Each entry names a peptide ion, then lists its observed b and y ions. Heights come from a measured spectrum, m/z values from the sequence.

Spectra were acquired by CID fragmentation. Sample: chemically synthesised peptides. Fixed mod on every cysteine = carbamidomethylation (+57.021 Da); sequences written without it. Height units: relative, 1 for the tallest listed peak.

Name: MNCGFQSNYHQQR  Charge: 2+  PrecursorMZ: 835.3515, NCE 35
246.091 : 0.01 <b(2)>
303.178 : 0.08 <y(2)>
406.121 : 0.10 <b(3)>
431.236 : 0.19 <y(3)>
463.143 : 0.02 <b(4)>
466.720 : 0.23 <y(7) 2+>
530.750 : 0.05 <y(8) 2+>
568.295 : 0.27 <y(4)>
610.211 : 0.05 <b(5)>
620.237 : 0.01 <b(10) 2+>
632.794 : 0.07 <y(10) 2+>
684.266 : 0.04 <b(11) 2+>
712.810 : 1.00 <y(11) 2+>
731.358 : 0.18 <y(5)>
738.270 : 0.06 <b(6)>
748.296 : 0.04 <b(12) 2+>
769.831 : 0.11 <y(12) 2+>
845.401 : 0.12 <y(6)>
932.433 : 0.33 <y(7)>
939.345 : 0.04 <b(8)>
1060.492 : 0.23 <y(8)>
1102.408 : 0.06 <b(9)>
1207.560 : 0.04 <y(9)>
1239.467 : 0.14 <b(10)>
1264.582 : 0.07 <y(10)>
1367.526 : 0.09 <b(11)>
1424.612 : 0.02 <y(11)>
1495.584 : 0.04 <b(12)>

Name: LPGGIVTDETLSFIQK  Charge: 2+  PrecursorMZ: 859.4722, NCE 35
275.171 : 0.04 <y(2)>
325.187 : 0.18 <b(4)>
388.255 : 0.08 <y(3)>
438.271 : 0.13 <b(5)>
535.324 : 0.12 <y(4)>
537.340 : 0.14 <b(6)>
622.356 : 0.28 <y(5)>
638.387 : 0.04 <b(7)>
640.840 : 0.03 <y(11) 2+>
725.893 : 0.01 <y(13) 2+>
735.440 : 0.15 <y(6)>
753.414 : 0.14 <b(8)>
754.404 : 0.05 <y(14) 2+>
802.930 : 1.00 <y(15) 2+>
836.488 : 0.23 <y(7)>
882.457 : 0.06 <b(9)>
965.530 : 0.35 <y(8)>
983.504 : 0.08 <b(10)>
1080.557 : 0.33 <y(9)>
1096.589 : 0.09 <b(11)>
1181.605 : 0.93 <y(10)>
1183.620 : 0.07 <b(12)>
1280.673 : 0.75 <y(11)>
1330.689 : 0.10 <b(13)>
1393.757 : 0.08 <y(12)>
1443.773 : 0.07 <b(14)>
1450.779 : 0.05 <y(13)>
1507.800 : 0.20 <y(14)>
1571.832 : 0.05 <b(15)>

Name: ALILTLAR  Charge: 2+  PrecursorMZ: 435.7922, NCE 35
175.119 : 0.72 <y(1)>
185.128 : 0.41 <b(2)>
246.156 : 0.15 <y(2)>
287.190 : 0.01 <y(5) 2+>
298.213 : 0.51 <b(3)>
343.732 : 0.39 <y(6) 2+>
359.240 : 0.25 <y(3)>
400.274 : 0.48 <y(7) 2+>
411.297 : 0.44 <b(4)>
460.288 : 0.81 <y(4)>
512.344 : 0.17 <b(5)>
573.372 : 0.99 <y(5)>
625.428 : 0.08 <b(6)>
686.456 : 1.00 <y(6)>
696.465 : 0.08 <b(7)>

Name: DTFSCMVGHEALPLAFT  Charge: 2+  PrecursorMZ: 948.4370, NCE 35
548.308 : 0.63 <y(5)>
661.392 : 0.09 <y(6)>
674.787 : 0.01 <b(12) 2+>
723.349 : 0.06 <y(13) 2+>
779.855 : 0.09 <b(14) 2+>
815.374 : 0.64 <b(15) 2+>
841.322 : 0.02 <b(7)>
888.908 : 0.70 <b(16) 2+>
890.923 : 0.02 <y(16) 2+>
1055.552 : 0.02 <y(10)>
1164.445 : 0.01 <b(10)>
1235.482 : 0.13 <b(11)>
1348.566 : 1.00 <b(12)>
1558.703 : 0.04 <b(14)>
1629.740 : 0.03 <b(15)>

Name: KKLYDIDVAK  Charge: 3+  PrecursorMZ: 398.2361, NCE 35
129.102 : 0.10 <b(2) 2+>
147.113 : 0.10 <y(1)>
185.644 : 0.02 <b(3) 2+>
216.626 : 0.03 <y(4) 2+>
218.150 : 0.10 <y(2)>
267.176 : 0.03 <b(4) 2+>
273.168 : 0.10 <y(5) 2+>
317.218 : 0.38 <y(3)>
324.689 : 0.08 <b(5) 2+>
330.682 : 0.04 <y(6) 2+>
370.281 : 0.10 <b(3)>
381.231 : 0.18 <b(6) 2+>
412.213 : 0.02 <y(7) 2+>
432.245 : 1.00 <y(4)>
438.745 : 0.13 <b(7) 2+>
468.755 : 0.05 <y(8) 2+>
488.279 : 0.07 <b(8) 2+>
523.798 : 0.06 <b(9) 2+>
532.803 : 0.17 <y(9) 2+>
533.345 : 0.15 <b(4)>
545.329 : 0.34 <y(5)>
648.372 : 0.06 <b(5)>
660.356 : 0.08 <y(6)>

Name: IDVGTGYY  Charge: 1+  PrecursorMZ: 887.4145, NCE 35
345.145 : 0.03 <y(2)>
402.166 : 0.02 <y(3)>
486.256 : 0.09 <b(5)>
503.214 : 0.09 <y(4)>
543.277 : 0.12 <b(6)>
560.235 : 0.15 <y(5)>
659.304 : 0.37 <y(6)>
706.341 : 1.00 <b(7)>
774.330 : 0.02 <y(7)>

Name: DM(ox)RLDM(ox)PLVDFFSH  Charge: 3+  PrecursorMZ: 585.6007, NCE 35
243.109 : 0.07 <y(2)>
263.070 : 0.03 <b(2)>
269.126 : 0.02 <y(4) 2+>
324.145 : 0.04 <b(5) 2+>
326.640 : 0.01 <y(5) 2+>
376.174 : 0.04 <y(6) 2+>
390.177 : 0.07 <y(3)>
397.662 : 0.24 <b(6) 2+>
419.171 : 0.02 <b(3)>
432.716 : 0.02 <y(7) 2+>
446.189 : 0.17 <b(7) 2+>
481.243 : 0.43 <y(8) 2+>
502.731 : 0.74 <b(8) 2+>
532.255 : 0.12 <b(4)>
537.246 : 0.22 <y(4)>
552.265 : 1.00 <b(9) 2+>
554.760 : 0.13 <y(9) 2+>
609.778 : 0.10 <b(10) 2+>
612.274 : 0.05 <y(10) 2+>
647.282 : 0.13 <b(5)>
652.273 : 0.69 <y(5)>
683.312 : 0.11 <b(11) 2+>
746.866 : 0.08 <y(12) 2+>
751.341 : 0.88 <y(6)>
756.847 : 0.16 <b(12) 2+>
794.317 : 0.32 <b(6)>
800.363 : 0.22 <b(13) 2+>
820.384 : 0.03 <y(13) 2+>
864.425 : 0.04 <y(7)>
961.478 : 0.21 <y(8)>
1004.454 : 0.03 <b(8)>